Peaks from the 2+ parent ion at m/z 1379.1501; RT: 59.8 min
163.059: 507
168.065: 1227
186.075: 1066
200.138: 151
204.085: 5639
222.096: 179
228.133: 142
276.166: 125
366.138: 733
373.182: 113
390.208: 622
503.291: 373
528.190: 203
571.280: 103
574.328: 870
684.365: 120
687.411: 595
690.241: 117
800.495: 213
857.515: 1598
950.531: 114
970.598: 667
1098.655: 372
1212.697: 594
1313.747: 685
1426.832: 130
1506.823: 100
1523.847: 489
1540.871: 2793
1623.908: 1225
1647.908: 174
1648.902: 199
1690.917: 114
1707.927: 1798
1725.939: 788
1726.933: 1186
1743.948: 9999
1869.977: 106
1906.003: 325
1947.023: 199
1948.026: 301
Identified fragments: y2 = 276.166; y3 = 390.208; y4 = 503.291; y5 = 574.328; y6 = 687.411; y7 = 800.495; y8 = 857.515; y9 = 970.598; y10 = 1098.655; y11 = 1212.697; y12 = 1313.747; y13 = 1426.832; b2 = 228.133; b5 = 571.280; b6 = 684.365; y3-NH3 = 373.182; b9-NH3 = 950.531; a2 = 200.138; HexNAc-2H2O = 168.065; HexNAc-H2O = 186.075; HexNAc = 204.085; HexHexNAc = 366.138; Hex2HexNAc = 528.190; Y0 = 1540.871; Y1 = 1743.948; Y2 = 1947.023; Y2+i = 1948.026
Best candidate: N(HexNAc2Hex5)LTNQLGLLAINTR
How sure: fairly confident
Mods: an N-glycan of composition HexNAc2Hex5 on N1; Monoisotopic mass: 2756.2962 Da; Error: -3.8 ppm; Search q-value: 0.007; Source protein: Myeloperoxidase (Mpo, P11247); Taxon: Mus musculus

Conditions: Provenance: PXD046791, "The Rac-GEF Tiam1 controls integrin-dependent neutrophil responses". Sample source (organism): Mus musculus. Sample details: material: neutrophils; treatment: fMLP; bait GST-Rac1-G15A; extract: GST-Rac1-G15A pull-down, high-pH reversed-phase fractions. Proteins were digested with trypsin. Spectra were recorded on Orbitrap Fusion Lumos using HCD fragmentation.